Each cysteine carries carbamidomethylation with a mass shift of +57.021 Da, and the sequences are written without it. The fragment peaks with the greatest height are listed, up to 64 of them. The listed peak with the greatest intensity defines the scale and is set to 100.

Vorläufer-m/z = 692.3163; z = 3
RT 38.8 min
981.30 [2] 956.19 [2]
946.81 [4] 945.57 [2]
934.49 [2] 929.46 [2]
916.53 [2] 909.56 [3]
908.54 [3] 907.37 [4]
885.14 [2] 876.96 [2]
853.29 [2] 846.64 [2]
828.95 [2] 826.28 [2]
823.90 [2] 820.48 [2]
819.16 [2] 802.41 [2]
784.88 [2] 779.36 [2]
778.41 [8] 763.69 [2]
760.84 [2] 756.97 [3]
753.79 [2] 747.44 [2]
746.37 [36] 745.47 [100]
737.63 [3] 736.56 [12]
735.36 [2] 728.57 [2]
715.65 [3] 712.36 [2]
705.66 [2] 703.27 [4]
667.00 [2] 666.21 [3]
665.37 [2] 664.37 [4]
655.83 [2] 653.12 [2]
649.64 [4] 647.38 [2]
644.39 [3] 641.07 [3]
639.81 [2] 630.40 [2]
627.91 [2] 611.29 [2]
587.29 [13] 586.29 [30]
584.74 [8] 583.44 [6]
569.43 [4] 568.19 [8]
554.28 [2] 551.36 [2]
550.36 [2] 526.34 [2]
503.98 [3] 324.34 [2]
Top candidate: GKWTLPPECVENNENCK (99%)
Molecular formula: C87H135N25O30S2; Error: +1.1 ppm; Matched intensity: 56%; Organism: Homo sapiens; Neutral mass: 2073.927 Da; Residues whose order the peaks leave open: G1-K2, W3-L5, P6-C9, E14-N15, C16-K17
What each peak is:
981.30 [2] [unknown] 956.19 [2] [unknown]
946.81 [4] [unknown] 945.57 [2] [y15 2+]
934.49 [2] [unknown] 929.46 [2] [unknown]
916.53 [2] [unknown] 909.56 [3] [unknown]
908.54 [3] [y7 isotope] 907.37 [4] [y7]
885.14 [2] [b15 2+] 876.96 [2] [unknown]
853.29 [2] [unknown] 846.64 [2] [unknown]
828.95 [2] [unknown] 826.28 [2] [unknown]
823.90 [2] [unknown] 820.48 [2] [unknown]
819.16 [2] [unknown] 802.41 [2] [unknown]
784.88 [2] [unknown] 779.36 [2] [y6 isotope]
778.41 [8] [y6] 763.69 [2] [unknown]
760.84 [2] [unknown] 756.97 [3] [unknown]
753.79 [2] [unknown] 747.44 [2] [unknown]
746.37 [36] [unknown] 745.47 [100] [y12 2+]
737.63 [3] [unknown] 736.56 [12] [y12-H2O 2+]
735.36 [2] [unknown] 728.57 [2] [unknown]
715.65 [3] [unknown] 712.36 [2] [unknown]
705.66 [2] [unknown] 703.27 [4] [unknown]
667.00 [2] [unknown] 666.21 [3] [unknown]
665.37 [2] [y5 isotope] 664.37 [4] [y5]
655.83 [2] [unknown] 653.12 [2] [unknown]
649.64 [4] [unknown] 647.38 [2] [unknown]
644.39 [3] [unknown] 641.07 [3] [unknown]
639.81 [2] [unknown] 630.40 [2] [unknown]
627.91 [2] [unknown] 611.29 [2] [unknown]
587.29 [13] [b5 isotope] 586.29 [30] [b5]
584.74 [8] [b10 2+] 583.44 [6] [unknown]
569.43 [4] [unknown] 568.19 [8] [unknown]
554.28 [2] [unknown] 551.36 [2] [unknown]
550.36 [2] [y4] 526.34 [2] [unknown]
503.98 [3] [y8 2+] 324.34 [2] [unknown]

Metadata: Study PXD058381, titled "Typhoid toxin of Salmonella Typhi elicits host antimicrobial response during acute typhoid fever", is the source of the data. The sample under study is from Homo sapiens. Plasma proteomics of human participants challenged with wild-type toxigenic or toxin-negative Salmonella Typhi, compared with uninfected baseline samples. The study asks which host proteins are released in response to typhoid toxin during bacteraemia. Sample conditions: material: blood plasma, immunodepleted of 14 abundant proteins. Protein digestion was performed with trypsin. Precursors were fragmented using CID; instrument: LTQ Orbitrap Elite. The fragment scans are low resolution (about ±0.5 m/z).